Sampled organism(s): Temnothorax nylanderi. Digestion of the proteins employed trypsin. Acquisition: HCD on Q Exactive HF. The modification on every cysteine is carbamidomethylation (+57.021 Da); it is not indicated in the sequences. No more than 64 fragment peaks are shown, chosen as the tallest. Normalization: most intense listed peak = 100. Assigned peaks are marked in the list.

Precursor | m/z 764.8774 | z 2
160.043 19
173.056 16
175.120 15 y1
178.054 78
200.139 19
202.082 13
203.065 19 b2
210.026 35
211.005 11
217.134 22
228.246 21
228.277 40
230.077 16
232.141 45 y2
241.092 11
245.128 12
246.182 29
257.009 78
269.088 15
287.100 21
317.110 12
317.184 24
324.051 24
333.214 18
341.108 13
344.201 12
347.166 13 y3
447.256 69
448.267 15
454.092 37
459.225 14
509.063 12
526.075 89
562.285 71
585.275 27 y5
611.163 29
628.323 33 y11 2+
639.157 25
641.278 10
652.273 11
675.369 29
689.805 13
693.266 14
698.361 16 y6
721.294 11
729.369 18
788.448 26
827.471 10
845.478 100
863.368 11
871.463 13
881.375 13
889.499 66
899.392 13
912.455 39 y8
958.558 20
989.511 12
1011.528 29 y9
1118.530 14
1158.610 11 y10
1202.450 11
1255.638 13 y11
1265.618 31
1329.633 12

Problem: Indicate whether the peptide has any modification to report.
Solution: Yes, this peptide carries deamidation on N12.

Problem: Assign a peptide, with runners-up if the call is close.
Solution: SDAPFVDVIHTN(deam)GR (confidence 0.99)

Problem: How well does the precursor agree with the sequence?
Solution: Calculated m/z: 764.8732; error: +5.5 ppm.

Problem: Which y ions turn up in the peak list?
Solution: y1, y2, y3, y5, y6, y8, y9, y10 and y11.

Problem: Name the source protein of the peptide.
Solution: Exosome complex component 10 homolog (LOC112452981, A0A6J1PIN2, Temnothorax curvispinosus), residues 1209 to 1222 (shared; other genes: 2).

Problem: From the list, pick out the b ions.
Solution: b2.